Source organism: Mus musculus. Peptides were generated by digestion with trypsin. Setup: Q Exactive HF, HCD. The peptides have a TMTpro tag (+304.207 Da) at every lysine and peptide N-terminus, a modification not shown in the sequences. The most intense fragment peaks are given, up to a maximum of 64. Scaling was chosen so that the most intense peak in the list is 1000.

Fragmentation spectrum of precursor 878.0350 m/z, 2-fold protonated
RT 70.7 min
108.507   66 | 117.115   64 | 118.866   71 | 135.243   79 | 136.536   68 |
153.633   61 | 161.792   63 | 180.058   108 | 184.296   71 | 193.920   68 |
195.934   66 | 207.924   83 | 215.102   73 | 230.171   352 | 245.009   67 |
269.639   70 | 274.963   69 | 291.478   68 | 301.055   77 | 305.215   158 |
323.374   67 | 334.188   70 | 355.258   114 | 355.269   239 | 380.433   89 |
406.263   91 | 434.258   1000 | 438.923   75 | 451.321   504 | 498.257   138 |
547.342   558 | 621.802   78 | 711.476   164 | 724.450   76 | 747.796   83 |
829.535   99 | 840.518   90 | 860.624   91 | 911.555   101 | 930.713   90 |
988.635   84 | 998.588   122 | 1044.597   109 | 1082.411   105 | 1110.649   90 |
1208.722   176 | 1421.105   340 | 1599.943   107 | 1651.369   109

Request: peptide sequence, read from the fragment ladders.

For the precursor at m/z 878.0350 in charge state 2+, the neutral mass is 1754.055 Da.

Reading the y ions from the C-terminus, with water plus a proton (19.018) as the start:
y1 451.321: +432.303 = K(+304.21)
y3 711.476: +260.155 = a gap (could be F + L/I, in either order)
y4 840.518: +129.042 = E
y5 911.555: +71.037 = A
y6 998.588: +87.033 = S
y8 1208.722: +210.134 = a gap (could be L/I + P, in either order)
End of the y ladder to MH+: 546.34 = a gap (could be E + L/I, after taking off the terminal +304.21, in either order)

Take a proton (1.007) as the start and read the b series from the N-terminus:
b1 434.258: +433.251 = E with the terminal +304.21
b2 547.342: +113.084 = L/I
b? 1044.597: +497.255 = a gap that this step does not resolve
Taking water and the last b ion from MH+ leaves 692.46 = a gap that this step does not resolve

So far the sequence reads EL(210.134 Da)SAE(260.155 Da)K, with masses in place of the unread parts. Mass does not tell L from I, so L stands for either.

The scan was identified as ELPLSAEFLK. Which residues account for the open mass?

210.134: PL, 210.137 by calculation
260.155: FL, 260.152 by calculation
Total: 1754.048 Da calculated, 1754.055 Da from the precursor.

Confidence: firm
What each peak is: y1 +K = 451.321 | y3 +FL = 711.476 | y4 +E = 840.518 | y5 +A = 911.555 | y6 +S = 998.588 | y8 +PL = 1208.722 | b1 +E = 434.258 | b2 +L = 547.342 | b7 = 1044.597 | a1 = 406.263 | internal PLSAE = 498.257 | tag ion = 305.215